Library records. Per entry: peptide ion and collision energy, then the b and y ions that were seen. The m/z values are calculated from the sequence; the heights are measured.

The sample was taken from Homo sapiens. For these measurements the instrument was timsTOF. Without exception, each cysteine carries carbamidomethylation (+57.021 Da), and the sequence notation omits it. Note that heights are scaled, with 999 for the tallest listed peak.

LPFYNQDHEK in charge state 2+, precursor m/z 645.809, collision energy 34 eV
211.144 831 (b2),
358.213 326 (b3),
413.214 692 (y3),
528.241 722 (y4),
770.343 692 (y6),
878.404 247 (b7),
933.406 969 (y7),
1015.463 999 (b8),
1080.474 534 (y8),
1177.527 623 (y9)

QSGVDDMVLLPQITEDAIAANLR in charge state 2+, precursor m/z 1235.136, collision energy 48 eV
372.188 505 (b4),
402.246 885 (y3),
544.320 175 (y5),
602.242 199 (b6),
657.404 590 (y6),
728.441 439 (y7),
832.351 662 (b8),
843.468 373 (y8),
945.435 626 (b9),
1058.519 451 (b10),
1073.559 999 (y10),
1186.643 361 (y11),
1411.754 505 (y13),
1524.838 295 (y14)

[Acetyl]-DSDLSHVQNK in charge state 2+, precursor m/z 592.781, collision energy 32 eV
245.077 275 (b2),
261.156 406 (y2),
360.104 584 (b3),
389.214 775 (y3),
473.188 686 (b4),
488.283 923 (y4),
560.220 372 (b5),
625.342 999 (y5),
697.279 398 (b6),
712.374 953 (y6),
796.347 131 (b7),
825.458 737 (y7),
924.406 284 (b8),
940.485 817 (y8),
1027.517 186 (y9),
1038.449 165 (b9)

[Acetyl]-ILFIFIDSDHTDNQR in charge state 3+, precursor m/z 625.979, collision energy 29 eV
269.186 630 (b2),
385.681 507 (y6++),
416.254 818 (b3),
417.220 709 (y3),
486.710 775 (y8++),
529.338 695 (b4),
532.247 709 (y4),
544.224 507 (y9++),
600.766 637 (y10++),
674.300 232 (y11++),
730.842 890 (y12++),
770.354 434 (y6),
804.376 999 (y13++),
860.918 405 (y14++),
885.381 898 (y7),
972.413 181 (y8),
1087.440 319 (y9),
1200.524 340 (y10),
1347.592 348 (y11)

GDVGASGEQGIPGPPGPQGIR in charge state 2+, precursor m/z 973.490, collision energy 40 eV
329.146 513 (b4),
345.224 599 (y3),
400.183 443 (b5),
473.283 410 (y4),
570.336 292 (y5),
627.357 470 (y6),
801.337 308 (b9),
821.463 621 (y8),
858.359 427 (b10),
878.484 302 (y9),
971.443 416 (b11),
975.537 999 (y10),
1068.496 335 (b12),
1088.621 394 (y11),
1125.517 362 (b13),
1273.701 346 (y13),
1546.797 167 (y16)

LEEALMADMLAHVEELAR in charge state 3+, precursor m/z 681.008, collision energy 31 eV
243.134 386 (b2),
359.240 740 (y3),
372.177 396 (b3),
443.214 428 (b4),
519.291 386 (y9++),
556.298 375 (b5),
584.811 391 (y10++),
617.325 497 (y5),
642.324 835 (y11++),
677.843 639 (y12++),
687.338 296 (b6),
716.394 502 (y6),
743.363 619 (y13++),
799.905 423 (y14++),
835.424 465 (y15++),
853.453 365 (y7),
873.402 243 (b8),
899.945 539 (y16++),
924.490 412 (y8),
964.466 999 (y17++),
1037.574 217 (y9),
1117.527 365 (b10),
1354.678 222 (y12),
1485.719 233 (y13)

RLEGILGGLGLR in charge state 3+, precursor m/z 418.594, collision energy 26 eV
345.224 214 (y3),
399.235 245 (b3),
456.257 462 (b4),
515.330 181 (y5),
569.341 999 (b5),
572.352 335 (y6),
682.425 208 (b6),
685.436 172 (y7),
739.446 190 (b7),
796.468 263 (b8)

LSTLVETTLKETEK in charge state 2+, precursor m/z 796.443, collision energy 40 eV
302.171 603 (b3),
415.255 812 (b4),
506.246 520 (y4),
514.324 999 (b5),
634.341 895 (y5),
643.366 843 (b6),
747.425 385 (y6),
848.472 302 (y7),
949.520 406 (y8),
1078.563 552 (y9),
1177.631 437 (y10),
1215.683 822 (b11),
1290.715 458 (y11),
1316.731 385 (b12),
1391.763 468 (y12),
1445.773 916 (b13),
1478.795 437 (y13)

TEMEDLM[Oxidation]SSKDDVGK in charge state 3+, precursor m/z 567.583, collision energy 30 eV
231.098 284 (b2),
303.203 104 (y3),
418.211 110 (y8++),
418.230 229 (y4),
533.257 281 (y5),
548.271 284 (y10++),
661.352 309 (y6),
670.306 269 (y12++),
735.826 999 (y13++),
748.384 107 (y7),
800.347 159 (y14++),
835.416 186 (y8),
982.451 153 (y9),
1210.562 95 (y11)

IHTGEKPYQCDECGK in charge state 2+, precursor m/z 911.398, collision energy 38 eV
251.150 878 (b2),
352.198 570 (b3),
364.165 999 (y3),
493.208 990 (y4),
538.262 831 (b5),
666.357 271 (b6),
1156.440 681 (y9),
1618.662 327 (b13)

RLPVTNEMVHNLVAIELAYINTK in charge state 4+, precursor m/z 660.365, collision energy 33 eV
362.203 215 (y3),
405.727 362 (b7++),
466.314 293 (b4),
475.287 159 (y4),
567.361 284 (b5),
589.311 320 (b10++),
638.351 296 (y5),
646.332 407 (b11++),
702.874 353 (b12++),
709.388 583 (y6),
752.409 443 (b13++),
787.927 999 (b14++),
810.447 168 (b7),
822.472 99 (y7),
844.469 245 (b15++),
908.991 144 (b16++),
951.515 123 (y8),
1040.556 170 (b9),
1135.636 93 (y10),
1291.658 150 (b11)

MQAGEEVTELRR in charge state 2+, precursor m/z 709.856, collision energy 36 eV
388.165 999 (b4),
517.208 631 (b5),
674.394 589 (y5),
773.463 841 (y6),
902.505 442 (y7),
1088.569 589 (y9),
1159.607 463 (y10),
1244.594 547 (b11)